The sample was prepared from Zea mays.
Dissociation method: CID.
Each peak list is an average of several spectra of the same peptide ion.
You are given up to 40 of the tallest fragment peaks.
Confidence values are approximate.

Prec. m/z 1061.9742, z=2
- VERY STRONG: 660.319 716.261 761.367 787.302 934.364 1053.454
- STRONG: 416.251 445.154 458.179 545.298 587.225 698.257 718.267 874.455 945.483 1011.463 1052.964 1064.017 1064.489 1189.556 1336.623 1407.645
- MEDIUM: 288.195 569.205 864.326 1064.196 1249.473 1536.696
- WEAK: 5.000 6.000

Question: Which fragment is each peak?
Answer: 288.195 is y(2) +LR | 416.251 is y(3) +Q | 545.298 is y(4) +E | 660.319 is y(5) +D | 761.367 is y(6) +T | 874.455 is y(7) +L | 945.483 is y(8) +A | 1189.556 is y(10) +ED | 1336.623 is y(11) +F | 1407.645 is y(12) +A | 1536.696 is y(13) +E | 458.179 is b(5) | 587.225 is b(6) +E | 716.261 is b(7) +E | 787.302 is b(8) +A | 934.364 is b(9) +F | 1249.473 is b(12) +EDA | 569.205 is b(6)-H2O | 698.257 is b(7)-H2O | 1052.964 is prec-H2O++ | 1053.454 is prec-NH3++ | 445.154 is int. GEEE

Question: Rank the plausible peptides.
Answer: AAGEEEEAFEDALTDEQLR (0.99)

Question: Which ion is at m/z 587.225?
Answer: The ion b(6) gives the peak at m/z 587.225; it corresponds to the first 6 residues (AAGEEE), charge 1+.

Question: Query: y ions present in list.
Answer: y2, y3, y4, y5, y6, y7, y8, y10, y11, y12 and y13.